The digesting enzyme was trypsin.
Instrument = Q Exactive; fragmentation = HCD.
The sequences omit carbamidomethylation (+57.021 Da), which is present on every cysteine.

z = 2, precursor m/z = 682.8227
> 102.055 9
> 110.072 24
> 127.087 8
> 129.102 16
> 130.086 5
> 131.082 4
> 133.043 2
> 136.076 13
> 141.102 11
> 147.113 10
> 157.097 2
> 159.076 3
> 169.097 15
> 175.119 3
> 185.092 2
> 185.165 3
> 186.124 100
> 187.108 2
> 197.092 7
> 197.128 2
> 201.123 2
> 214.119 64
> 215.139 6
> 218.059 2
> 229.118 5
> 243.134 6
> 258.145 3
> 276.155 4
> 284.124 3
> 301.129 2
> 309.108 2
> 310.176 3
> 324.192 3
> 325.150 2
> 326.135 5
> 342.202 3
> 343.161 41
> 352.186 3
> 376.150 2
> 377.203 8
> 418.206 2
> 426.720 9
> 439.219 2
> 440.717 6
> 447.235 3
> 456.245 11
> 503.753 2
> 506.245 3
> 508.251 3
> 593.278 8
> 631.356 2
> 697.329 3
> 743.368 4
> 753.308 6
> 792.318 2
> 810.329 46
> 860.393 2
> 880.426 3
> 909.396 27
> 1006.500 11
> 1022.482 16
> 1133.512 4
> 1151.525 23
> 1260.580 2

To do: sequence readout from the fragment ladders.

Precursor at m/z 682.8227 and 2+, hence neutral mass 1363.631 Da.

From the C-terminus, the y series, with water plus one proton (19.018) as its origin:
y1 147.113: +128.095 = K
y2 276.155: +129.042 = tentatively E
y3 377.203: +101.048 = T
y4 506.245: +129.042 = E
y5 593.278: +87.033 = S
y6 753.308: +160.030 = C(+57.02)
y7 810.329: +57.021 = G
y8 909.396: +99.067 = V
y9 1022.482: +113.086 = L/I
y10 1151.525: +129.043 = E
Mass difference, last y ion to MH+: 213.11 = a mass that would fit G + R, or N + V

b ions read from the N-terminal end; the starting point is a proton (1.007):
b2 214.119: +213.112 = a mass that would fit G + R, or N + V
b3 343.161: +129.042 = E
b4 456.245: +113.084 = L/I

Partial sequence: {213.112}ELVGCSET{129.042}K. I and L are not distinguished.

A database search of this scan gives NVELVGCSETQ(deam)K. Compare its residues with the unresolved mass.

- NV: calculated 213.111, observed 213.112
- Q(deam): calculated 129.043, observed 129.042
Its calculated mass is 1363.629 Da, and the precursor gives 1363.631.

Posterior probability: 99%
Identified fragments: y1 at 147.113, y2 at 276.155, y3 at 377.203, y4 at 506.245, y5 at 593.278, y6 at 753.308, y7 at 810.329, y8 at 909.396, y9 at 1022.482, y10 at 1151.525, b2 at 214.119, b3 at 343.161, b4 at 456.245, y1-H2O at 129.102, y1-NH3 at 130.086, y2-H2O at 258.145, y7-H2O at 792.318, y10-H2O at 1133.512, b2-NH3 at 197.092, b3-H2O at 325.150, b3-NH3 at 326.135, b4-NH3 at 439.219, a2 at 186.124, int(VG) at 157.097, int(VE-CO) at 201.123, int(EL-CO) at 215.139, int(GC) at 218.059, int(VE) at 229.118, int(EL) at 243.134, int(VEL-H2O) at 324.192, int(VEL) at 342.202, imm. E at 102.055, imm. C(cam) at 133.043